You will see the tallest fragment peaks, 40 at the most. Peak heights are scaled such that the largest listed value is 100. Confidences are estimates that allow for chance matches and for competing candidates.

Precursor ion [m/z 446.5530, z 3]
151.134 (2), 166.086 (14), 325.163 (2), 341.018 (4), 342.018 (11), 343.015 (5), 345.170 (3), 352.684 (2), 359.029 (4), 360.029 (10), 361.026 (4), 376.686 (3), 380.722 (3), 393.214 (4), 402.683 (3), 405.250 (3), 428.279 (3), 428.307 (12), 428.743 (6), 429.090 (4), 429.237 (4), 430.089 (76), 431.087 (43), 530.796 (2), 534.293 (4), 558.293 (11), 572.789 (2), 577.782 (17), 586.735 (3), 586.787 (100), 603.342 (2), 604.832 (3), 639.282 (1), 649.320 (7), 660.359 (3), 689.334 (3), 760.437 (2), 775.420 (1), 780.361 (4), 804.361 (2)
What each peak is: 166.086 [y1 +F]; 558.293 [y4 +KTY]; 689.334 [y5 +M]; 345.170 [y5++]; 804.361 [y6 +D]; 402.683 [y6++]; 405.250 [b3 +KYL]; 534.293 [b4 +E]; 649.320 [b5 +D]; 325.163 [b5++]; 780.361 [b6 +M]; 586.787 [b9++ +KTY]; 577.782 [b9-H2O++]; 393.214 [internal KTY]
Call: KYLEDMKTYF
Probability correct: 99%
Chemical formula: C63H92N12O18S | Calculated mass: 1336.6373 Da | Intensity explained: 45%

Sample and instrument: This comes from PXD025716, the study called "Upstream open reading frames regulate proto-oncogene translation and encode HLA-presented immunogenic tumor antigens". This one is from Homo sapiens. Sample conditions: material: CD34-enriched hematopoietic progenitor cells from mobilized blood; clinical group: benign (no hematological malignancy); extract: HLA class I peptides (W6/32 immunoaffinity); method: nano-LC-MS/MS, Orbitrap Fusion Lumos, CID, positive. The spectra come from peptides that were not subjected to protease digestion. Ions fragmented via CID.